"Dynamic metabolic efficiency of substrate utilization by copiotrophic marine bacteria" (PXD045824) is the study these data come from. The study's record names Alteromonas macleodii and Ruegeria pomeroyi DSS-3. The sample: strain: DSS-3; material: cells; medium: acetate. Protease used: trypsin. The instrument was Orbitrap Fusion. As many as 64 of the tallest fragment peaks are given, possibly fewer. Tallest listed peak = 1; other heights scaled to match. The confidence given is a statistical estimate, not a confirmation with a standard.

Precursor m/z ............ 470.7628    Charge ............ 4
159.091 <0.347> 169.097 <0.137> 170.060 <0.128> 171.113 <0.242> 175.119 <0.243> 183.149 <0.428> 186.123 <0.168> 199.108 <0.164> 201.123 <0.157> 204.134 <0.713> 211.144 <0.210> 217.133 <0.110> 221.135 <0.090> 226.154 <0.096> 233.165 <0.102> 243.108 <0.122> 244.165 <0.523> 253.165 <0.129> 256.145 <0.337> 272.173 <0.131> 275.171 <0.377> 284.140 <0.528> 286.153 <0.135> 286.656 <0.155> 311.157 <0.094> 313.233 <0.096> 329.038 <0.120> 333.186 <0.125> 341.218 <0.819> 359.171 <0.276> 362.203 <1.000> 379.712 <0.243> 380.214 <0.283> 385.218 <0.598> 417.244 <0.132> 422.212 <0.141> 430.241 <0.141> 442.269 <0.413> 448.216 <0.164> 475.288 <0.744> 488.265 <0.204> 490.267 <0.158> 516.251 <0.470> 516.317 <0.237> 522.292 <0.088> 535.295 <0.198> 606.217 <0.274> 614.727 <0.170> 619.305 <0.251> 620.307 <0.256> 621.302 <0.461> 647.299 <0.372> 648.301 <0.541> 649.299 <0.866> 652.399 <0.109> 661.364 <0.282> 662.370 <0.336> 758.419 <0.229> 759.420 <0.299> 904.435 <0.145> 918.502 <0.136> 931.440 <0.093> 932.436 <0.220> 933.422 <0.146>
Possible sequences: {"APIFEDKVVDHIVAQAK": "low"}
Assigned peaks:
mz,ion
169.097,b2
201.123,y2-NH3
417.244,y4
516.317,y5